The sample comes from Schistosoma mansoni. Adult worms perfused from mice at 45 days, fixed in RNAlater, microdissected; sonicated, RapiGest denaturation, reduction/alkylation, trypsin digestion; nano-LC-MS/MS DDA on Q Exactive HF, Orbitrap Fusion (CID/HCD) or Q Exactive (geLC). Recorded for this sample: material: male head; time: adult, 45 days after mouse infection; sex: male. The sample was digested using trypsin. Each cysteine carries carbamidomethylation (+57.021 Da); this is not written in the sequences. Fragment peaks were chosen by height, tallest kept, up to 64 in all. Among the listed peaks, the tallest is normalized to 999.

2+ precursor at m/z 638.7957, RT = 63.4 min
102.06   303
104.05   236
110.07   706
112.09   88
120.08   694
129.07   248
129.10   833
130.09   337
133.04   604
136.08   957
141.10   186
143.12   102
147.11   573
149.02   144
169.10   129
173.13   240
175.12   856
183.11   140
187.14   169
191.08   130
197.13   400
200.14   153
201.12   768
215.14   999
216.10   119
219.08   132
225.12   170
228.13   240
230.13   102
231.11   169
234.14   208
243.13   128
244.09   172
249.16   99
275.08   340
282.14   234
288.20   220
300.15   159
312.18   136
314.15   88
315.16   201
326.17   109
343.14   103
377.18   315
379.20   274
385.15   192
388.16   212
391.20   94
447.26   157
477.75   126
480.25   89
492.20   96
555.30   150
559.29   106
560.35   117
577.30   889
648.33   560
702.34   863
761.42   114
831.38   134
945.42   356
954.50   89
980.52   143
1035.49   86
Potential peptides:
* MSINEPLDSDR - 99%
PTMs: none | Formula: C51H85N15O21S | Calculated mass: 1275.5765 Da | Mass error: +0.3 ppm | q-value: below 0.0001 | Taxon: Schistosoma mansoni | Precursor neutral mass: 1275.577 Da
Fragment annotation:
| m/z | ion |
|---|---|
| 102.06 | imm E |
| 104.05 | imm M |
| 112.09 | imm R-NH3 |
| 175.12 | y1 |
| 191.08 | a2 |
| 219.08 | b2 |
| 314.15 | b3-H2O |
| 377.18 | y3 |
| 492.20 | y4 |
| 702.34 | y6 |
| 831.38 | y7 |
| 945.42 | y8 |
Probably co-isolated: EICNLAPTTMK (2+), giving y1 147.11, b2 243.13, y3 379.20, y4 480.25, y5 577.30, y6 648.33, y7 761.42, y9 1035.49